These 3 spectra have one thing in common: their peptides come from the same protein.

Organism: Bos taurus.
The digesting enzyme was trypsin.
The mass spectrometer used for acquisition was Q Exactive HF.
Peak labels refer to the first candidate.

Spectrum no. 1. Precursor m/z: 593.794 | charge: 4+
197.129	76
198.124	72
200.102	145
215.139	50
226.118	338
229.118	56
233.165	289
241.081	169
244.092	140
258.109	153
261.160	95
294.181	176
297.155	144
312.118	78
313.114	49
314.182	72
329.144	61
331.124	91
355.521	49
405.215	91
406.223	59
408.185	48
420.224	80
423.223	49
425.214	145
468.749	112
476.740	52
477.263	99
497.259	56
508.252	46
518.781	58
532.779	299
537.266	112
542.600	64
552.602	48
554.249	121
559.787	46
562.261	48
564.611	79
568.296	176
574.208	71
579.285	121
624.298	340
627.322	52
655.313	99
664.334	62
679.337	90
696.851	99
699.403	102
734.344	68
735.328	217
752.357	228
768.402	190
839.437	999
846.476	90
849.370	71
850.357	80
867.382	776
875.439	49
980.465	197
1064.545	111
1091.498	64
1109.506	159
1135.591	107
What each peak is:
- 198.12: int(PQ-CO)
- 200.10: int(QA)
- 226.12: int(PQ)
- 229.12: int(ID)
- 233.17: a2
- 244.09: int(DQ)
- 258.11: int(QE)
- 261.16: b2
- 294.18: y2
- 297.16: int(APQ)
- 313.11: int(DQS-H2O)
- 329.14: int(AQE)
- 331.12: int(DQS)
- 405.22: y3-H2O
- 420.22: b7++
- 423.22: y3
- 425.21: int(PQAQ)
- 468.75: b8++
- 508.25: int(LQEH)
- 532.78: b9++
- 537.27: y4
- 559.79: b10-NH3++
- 568.30: b10++
- 624.30: y5
- 627.32: a5
- 655.31: b5
- 696.85: b12++
- 734.34: y6-H2O
- 735.33: y6-NH3
- 752.36: y6
- 768.40: b6
- 839.44: b7
- 849.37: y7-H2O
- 850.36: y7-NH3
- 867.38: y7
- 980.47: y8
- 1064.55: b9
- 1091.50: y9-H2O
- 1109.51: y9
- 1135.59: b10
Peptide: FLQEHLAPQAQEIDQSNEFK (high)

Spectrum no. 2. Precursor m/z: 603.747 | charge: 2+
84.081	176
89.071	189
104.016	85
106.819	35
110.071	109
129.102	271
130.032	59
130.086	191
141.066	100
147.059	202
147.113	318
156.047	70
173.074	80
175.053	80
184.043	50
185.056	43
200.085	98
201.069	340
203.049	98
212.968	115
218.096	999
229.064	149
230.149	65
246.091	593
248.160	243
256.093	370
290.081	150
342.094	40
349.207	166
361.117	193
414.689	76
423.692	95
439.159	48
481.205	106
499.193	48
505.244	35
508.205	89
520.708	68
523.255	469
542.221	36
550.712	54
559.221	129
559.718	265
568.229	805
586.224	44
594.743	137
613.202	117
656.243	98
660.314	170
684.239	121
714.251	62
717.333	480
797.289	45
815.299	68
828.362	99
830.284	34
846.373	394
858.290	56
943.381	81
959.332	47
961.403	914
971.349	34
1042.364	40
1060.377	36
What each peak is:
- 84.08: imm. K-NH3
- 110.07: imm. H
- 129.10: y1-H2O
- 130.09: y1-NH3
- 147.11: y1
- 218.10: a2
- 230.15: y2-H2O
- 246.09: b2
- 248.16: y2
- 290.08: int(C[Propionamide]D)
- 349.21: y3
- 361.12: b3
- 414.69: y7-H2O++
- 423.69: y7++
- 439.16: int(DEGH)
- 481.21: y8++
- 505.24: y4-H2O
- 523.26: y4
- 559.22: y9-H2O++
- 559.72: y9-NH3++
- 568.23: y9++
- 594.74: precursor-H2O++
- 656.24: a6
- 660.31: y5
- 684.24: b6
- 717.33: y6
- 828.36: y7-H2O
- 846.37: y7
- 858.29: b7
- 959.33: b8
- 961.40: y8
- 1042.36: b9-H2O
- 1060.38: b9
Peptide: AC[Propionamide]DEGHC[Propionamide]TTK (high)

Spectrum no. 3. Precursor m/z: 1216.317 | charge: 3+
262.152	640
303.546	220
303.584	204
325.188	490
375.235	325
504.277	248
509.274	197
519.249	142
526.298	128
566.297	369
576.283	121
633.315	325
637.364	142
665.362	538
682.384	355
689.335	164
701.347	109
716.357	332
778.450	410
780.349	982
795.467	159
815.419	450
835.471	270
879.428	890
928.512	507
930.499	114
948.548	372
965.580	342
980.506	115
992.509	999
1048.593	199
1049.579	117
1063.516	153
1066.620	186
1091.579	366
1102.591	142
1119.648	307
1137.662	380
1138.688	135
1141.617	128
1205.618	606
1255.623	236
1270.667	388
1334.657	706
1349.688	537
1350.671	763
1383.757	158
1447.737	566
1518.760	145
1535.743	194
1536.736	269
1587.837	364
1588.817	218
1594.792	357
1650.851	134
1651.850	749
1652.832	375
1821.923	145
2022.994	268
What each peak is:
- 262.15: y2
- 325.19: int(PVQ)
- 375.24: y3
- 504.28: y4
- 509.27: b5-NH3
- 526.30: b5
- 566.30: b6-NH3
- 633.32: y5
- 665.36: b7-NH3
- 682.38: b7
- 716.36: y6-CH4SO
- 778.45: b8-NH3
- 780.35: y6
- 795.47: b8
- 815.42: y7-CH4SO
- 835.47: b9-NH3
- 879.43: y7
- 928.51: y8-CH4SO
- 948.55: b10-NH3
- 965.58: b10
- 992.51: y8
- 1049.58: b11-NH3
- 1066.62: b11
- 1091.58: y9
- 1119.65: b12-H2O
- 1137.66: b12
- 1141.62: y10-CH4SO
- 1205.62: y10
- 1255.62: y23++
- 1270.67: y11-CH4SO
- 1334.66: y11
- 1447.74: y12
- 1587.84: y14-CH4SO
- 1594.79: y13
- 1651.85: y14
- 1821.92: y16
- 2022.99: y19
Peptide: QLGNLGVLGITAPVQYGGSGLGFLENVLVM[Oxidation]EEISR (fairly high)

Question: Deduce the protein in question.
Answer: Isovaleryl-CoA dehydrogenase, mitochondrial (IVD, Q3SZI8).

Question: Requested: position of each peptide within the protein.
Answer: FLQEHLAPQAQEIDQSNEFK (59-78), QLGNLGVLGITAPVQYGGSGLGFLENVLVMEEISR (86-120), ACDEGHCTTK (349-358).

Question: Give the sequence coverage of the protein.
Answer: That is 65 of 426 residues, so 15%.